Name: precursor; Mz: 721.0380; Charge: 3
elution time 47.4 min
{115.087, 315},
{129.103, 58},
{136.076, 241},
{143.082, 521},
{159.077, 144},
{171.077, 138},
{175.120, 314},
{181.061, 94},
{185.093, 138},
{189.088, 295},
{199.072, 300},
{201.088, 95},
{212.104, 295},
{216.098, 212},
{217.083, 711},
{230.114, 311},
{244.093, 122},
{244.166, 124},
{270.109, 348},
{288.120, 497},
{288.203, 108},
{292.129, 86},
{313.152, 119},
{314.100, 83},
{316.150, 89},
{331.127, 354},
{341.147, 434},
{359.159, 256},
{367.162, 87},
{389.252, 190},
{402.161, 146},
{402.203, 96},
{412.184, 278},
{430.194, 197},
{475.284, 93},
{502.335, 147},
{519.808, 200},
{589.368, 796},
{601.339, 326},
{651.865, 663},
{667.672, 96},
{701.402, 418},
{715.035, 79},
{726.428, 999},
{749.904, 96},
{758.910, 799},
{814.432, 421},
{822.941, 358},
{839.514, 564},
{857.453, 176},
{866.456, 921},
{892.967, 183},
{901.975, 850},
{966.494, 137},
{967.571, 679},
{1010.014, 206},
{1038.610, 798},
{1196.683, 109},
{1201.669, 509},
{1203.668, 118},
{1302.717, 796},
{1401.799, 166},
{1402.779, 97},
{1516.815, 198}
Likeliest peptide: AASEASQDVTYAQLHSLTLR
Confidence in the match: 99%
Alternative assignments: -
Chemical formula: C92H149N27O33
Precursor error: +5.1 ppm
Share of listed intensity explained: 93%
Source protein: Leukocyte immunoglobulin-like receptor subfamily B member 3 (LILRB3, O75022)
Taxon: Homo sapiens
Precursor neutral mass: 2160.092 Da
Labelled peaks:
115.087	a2
136.076	imm(Y)
143.082	b2
159.077	internal AS
175.120	y1
189.088	internal SE-CO
199.072	internal SE-H2O
201.088	internal EA
212.104	b3-H2O
216.098	internal SQ
217.083	internal SE
230.114	b3
244.093	internal QD
270.109	internal ASE-H2O
288.120	internal ASE
288.203	y2
316.150	internal DVT
331.127	internal SQD
341.147	b4-H2O
359.159	b4
389.252	y3
402.161	internal ASQD
402.203	a5
412.184	b5-H2O
430.194	b5
475.284	y8-H2O^2
502.335	y4
519.808	y9^2
589.368	y5
601.339	y10^2
651.865	y11^2
701.402	y12^2
715.035	prec-H2O^3
726.428	y6
749.904	y13-H2O^2
758.910	y13^2
814.432	y14-NH3^2
822.941	y14^2
839.514	y7
857.453	y15-H2O^2
866.456	y15^2
892.967	y16-H2O^2
901.975	y16^2
966.494	y17^2
967.571	y8
1010.014	y18^2
1038.610	y9
1201.669	y10
1302.717	y11
1401.799	y12
1516.815	y13

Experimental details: The sample originates from Homo sapiens. For these spectra the fragmentation method was HCD.